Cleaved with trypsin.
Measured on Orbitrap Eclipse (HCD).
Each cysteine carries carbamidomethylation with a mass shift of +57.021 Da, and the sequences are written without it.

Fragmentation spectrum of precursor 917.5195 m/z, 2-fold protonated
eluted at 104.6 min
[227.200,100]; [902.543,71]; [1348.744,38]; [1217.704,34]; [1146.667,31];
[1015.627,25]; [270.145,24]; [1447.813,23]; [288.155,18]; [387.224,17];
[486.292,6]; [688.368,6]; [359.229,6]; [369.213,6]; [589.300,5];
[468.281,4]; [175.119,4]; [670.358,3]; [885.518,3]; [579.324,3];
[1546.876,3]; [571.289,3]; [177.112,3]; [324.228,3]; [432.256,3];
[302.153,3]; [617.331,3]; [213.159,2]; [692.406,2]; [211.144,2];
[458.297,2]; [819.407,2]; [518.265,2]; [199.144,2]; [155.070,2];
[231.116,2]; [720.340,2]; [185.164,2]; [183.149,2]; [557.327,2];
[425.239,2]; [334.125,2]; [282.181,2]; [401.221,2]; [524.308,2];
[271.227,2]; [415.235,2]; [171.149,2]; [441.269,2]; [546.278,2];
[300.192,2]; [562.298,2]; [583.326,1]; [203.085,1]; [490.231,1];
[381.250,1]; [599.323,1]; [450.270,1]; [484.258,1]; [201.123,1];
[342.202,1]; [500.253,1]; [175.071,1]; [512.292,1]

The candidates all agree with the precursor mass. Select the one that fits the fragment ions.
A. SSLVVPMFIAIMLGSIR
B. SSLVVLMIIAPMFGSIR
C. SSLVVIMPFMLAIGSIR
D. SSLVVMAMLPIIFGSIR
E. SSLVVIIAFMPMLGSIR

Option: D; peptide: SSLVVMAMLPIIFGSIR. Matching the b and y ions to the spectrum gives 9 for A, 10 for B, 9 for C, 18 for D and 9 for E.

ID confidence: confident, 99%
Labelled peaks:
175.119: y1
432.256: y4
579.324: y5
692.406: y6
902.543: y8
1015.627: y9
1146.667: y10
1217.704: y11
1348.744: y12
1447.813: y13
1546.876: y14
175.071: b2
288.155: b3
387.224: b4
486.292: b5
617.331: b6
688.368: b7
819.407: b8
562.298: y5-NH3
885.518: y8-NH3
270.145: b3-H2O
369.213: b4-H2O
468.281: b5-H2O
599.323: b6-H2O
670.358: b7-H2O
359.229: a4
458.297: a5
171.149: int(VV-CO)
183.149: int(LP-CO)
185.164: int(LV-CO)
199.144: int(VV)
201.123: int(SL)
203.085: int(MA)
211.144: int(LP)
213.159: int(LV)
231.116: int(VM)
282.181: int(SLV-H2O)
300.192: int(SLV)
302.153: int(VMA)
324.228: int(LPI)
334.125: int(MAM)
401.221: int(VVMA)